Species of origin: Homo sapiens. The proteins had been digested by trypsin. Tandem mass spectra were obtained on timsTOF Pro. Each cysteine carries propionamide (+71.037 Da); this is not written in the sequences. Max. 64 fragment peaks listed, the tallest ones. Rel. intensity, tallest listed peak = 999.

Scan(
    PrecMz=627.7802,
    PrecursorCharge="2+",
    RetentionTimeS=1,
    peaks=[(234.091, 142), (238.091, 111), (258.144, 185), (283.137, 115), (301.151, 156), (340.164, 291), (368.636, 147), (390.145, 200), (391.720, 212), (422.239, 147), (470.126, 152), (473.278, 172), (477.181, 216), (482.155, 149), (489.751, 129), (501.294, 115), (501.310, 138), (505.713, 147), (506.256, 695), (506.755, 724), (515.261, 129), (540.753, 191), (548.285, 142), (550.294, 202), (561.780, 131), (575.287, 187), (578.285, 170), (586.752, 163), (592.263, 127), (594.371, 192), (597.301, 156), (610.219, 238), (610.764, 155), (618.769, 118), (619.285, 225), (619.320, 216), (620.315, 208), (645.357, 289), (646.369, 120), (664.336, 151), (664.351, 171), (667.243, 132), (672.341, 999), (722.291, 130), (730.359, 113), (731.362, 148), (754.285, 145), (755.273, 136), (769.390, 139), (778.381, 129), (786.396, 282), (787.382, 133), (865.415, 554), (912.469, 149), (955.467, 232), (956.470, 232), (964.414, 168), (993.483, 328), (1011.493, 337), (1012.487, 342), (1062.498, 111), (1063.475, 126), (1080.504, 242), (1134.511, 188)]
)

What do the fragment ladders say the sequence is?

Precursor: m/z 627.7802; charge: 2+; neutral mass: 1253.546 Da.

y ladder as read from the C-terminus, with water plus a proton (19.018) as the base:
y? 422.239: +403.221 = an unresolved gap
y? 550.294: +128.055 = Q
y? 664.336: +114.042 = N
y? 778.381: +114.045 = N
y? 865.415: +87.034 = S
y? 993.483: +128.068 = Q
y? 1080.504: +87.021 = S
Intact peptide (MH+) less the final y ion: 174.05 = C(+71.04)

b-ion ladder, read starting at the N-terminus, from a single proton (1.007):
b? 390.145: +389.138 = an unresolved gap
b? 477.181: +87.036 = S

Reading, N- to C-terminus: CSQSNNQ{403.221} (unresolved stretches are given as masses).

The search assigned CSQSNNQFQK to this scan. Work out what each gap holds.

403.221: FQK, 403.222 by calculation
Calculated mass 1253.546 Da; observed 1253.546 Da.

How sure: 99%
Fragment ions:
ion	m/z
y7	865.415
y8	993.483
y9	1080.504
b4	477.181
y4	550.294
b3	390.145
y9 2+	540.753
y2-NH3	258.144
y5	664.336
y3	422.239
a2	234.091
y6	778.381
y9-NH3	1063.475
precursor-H2O 2+	618.769
y9-H2O	1062.498